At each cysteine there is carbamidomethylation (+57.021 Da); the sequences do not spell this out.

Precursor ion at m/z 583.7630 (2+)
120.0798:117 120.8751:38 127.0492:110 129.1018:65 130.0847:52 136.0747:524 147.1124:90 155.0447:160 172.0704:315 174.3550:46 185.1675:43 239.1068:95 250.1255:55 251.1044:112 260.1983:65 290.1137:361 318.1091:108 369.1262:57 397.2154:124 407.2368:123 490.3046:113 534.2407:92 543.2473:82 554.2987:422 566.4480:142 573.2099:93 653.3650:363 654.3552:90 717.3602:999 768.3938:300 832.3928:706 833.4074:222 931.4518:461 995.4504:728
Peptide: GNYDYFM(+15.99)LK
Probability correct: 99%
Mods: oxidation on M7; Elemental formula: C54H75N11O16S; Bond coverage: 7 of 8; Organism: Drosophila melanogaster; Neutral mass: 1165.511 Da; Residues the ladder does not order: G1-N2
Labelled peaks:
147.1124 → y1
260.1983 → y2
407.2368 → y3
554.2987 → y4
717.3602 → y5
832.3928 → y6
995.4504 → y7
172.0704 → b2
129.1018 → y1-H2O
130.0847 → y1-NH3
490.3046 → y4-CH4SO
653.3650 → y5-CH4SO
768.3938 → y6-CH4SO
931.4518 → y7-CH4SO
155.0447 → b2-NH3
318.1091 → b3-NH3
120.0798 → Imm-F
136.0747 → Imm-Y

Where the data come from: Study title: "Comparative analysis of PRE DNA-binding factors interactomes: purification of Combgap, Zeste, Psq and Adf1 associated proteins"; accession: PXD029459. The specimen is from Drosophila melanogaster. Sample details: strain: S2 cells; material: nuclear extract; extract: immunoprecipitation eluate. Proteins were subjected to digestion with trypsin. Instrument of acquisition: Orbitrap Fusion Lumos.